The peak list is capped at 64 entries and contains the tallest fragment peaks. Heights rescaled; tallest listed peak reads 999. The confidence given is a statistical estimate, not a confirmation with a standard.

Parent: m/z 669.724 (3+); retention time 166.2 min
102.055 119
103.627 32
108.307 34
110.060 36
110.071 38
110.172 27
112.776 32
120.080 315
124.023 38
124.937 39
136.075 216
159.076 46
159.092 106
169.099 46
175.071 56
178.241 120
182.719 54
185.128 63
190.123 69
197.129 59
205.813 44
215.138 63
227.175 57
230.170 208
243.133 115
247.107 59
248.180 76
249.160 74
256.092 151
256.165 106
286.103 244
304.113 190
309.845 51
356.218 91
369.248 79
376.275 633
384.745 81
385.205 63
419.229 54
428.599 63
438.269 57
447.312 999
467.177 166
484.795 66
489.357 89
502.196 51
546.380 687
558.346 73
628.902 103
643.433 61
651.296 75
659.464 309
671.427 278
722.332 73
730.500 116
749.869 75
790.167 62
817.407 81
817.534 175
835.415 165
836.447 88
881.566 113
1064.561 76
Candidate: SSEYIAAILELSALVAK[TMT6plex] - confident
Modifications: a TMT 6/10/11-plex tag on K17; Calculated mass: 2006.1502 Da; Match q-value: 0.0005; Protein match: Cytochrome P450 family 4 subfamily F member 3 (CYP4F3, A0ABI8AG90); Position in protein: 216-232; Organism: Felis catus
Assigned peaks:
102.055 119 immonium E
103.627 32 unassigned
108.307 34 unassigned
110.060 36 unassigned
110.071 38 unassigned
110.172 27 unassigned
112.776 32 unassigned
120.080 315 unassigned
124.023 38 unassigned
124.937 39 unassigned
136.075 216 immonium Y
159.076 46 int(SA)
159.092 106 unassigned
169.099 46 unassigned
175.071 56 b2
178.241 120 unassigned
182.719 54 unassigned
185.128 63 int(IA)
190.123 69 unassigned
197.129 59 unassigned
205.813 44 unassigned
215.138 63 int(LE-CO)
227.175 57 int(IL)
230.170 208 intact tag
243.133 115 int(LE)
247.107 59 unassigned
248.180 76 unassigned
249.160 74 unassigned
256.092 151 unassigned
256.165 106 int(IAA)
286.103 244 b3-H2O
304.113 190 b3
309.845 51 unassigned
356.218 91 int(ILE)
369.248 79 int(IAAI)
376.275 633 y1
384.745 81 unassigned
385.205 63 unassigned
419.229 54 int(YIAA)
428.599 63 unassigned
438.269 57 unassigned
447.312 999 y2
467.177 166 b4
484.795 66 unassigned
489.357 89 unassigned
502.196 51 unassigned
546.380 687 y3
558.346 73 unassigned
628.902 103 unassigned
643.433 61 unassigned
651.296 75 b6
659.464 309 y4
671.427 278 unassigned
722.332 73 b7
730.500 116 y5
749.869 75 unassigned
790.167 62 unassigned
817.407 81 b8-H2O
817.534 175 y6
835.415 165 b8
836.447 88 unassigned
881.566 113 unassigned
1064.561 76 unassigned

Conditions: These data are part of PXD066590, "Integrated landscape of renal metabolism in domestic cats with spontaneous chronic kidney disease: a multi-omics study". The sample derives from Felis catus. For digestion, trypsin was used. The spectra were recorded on Orbitrap Fusion Lumos.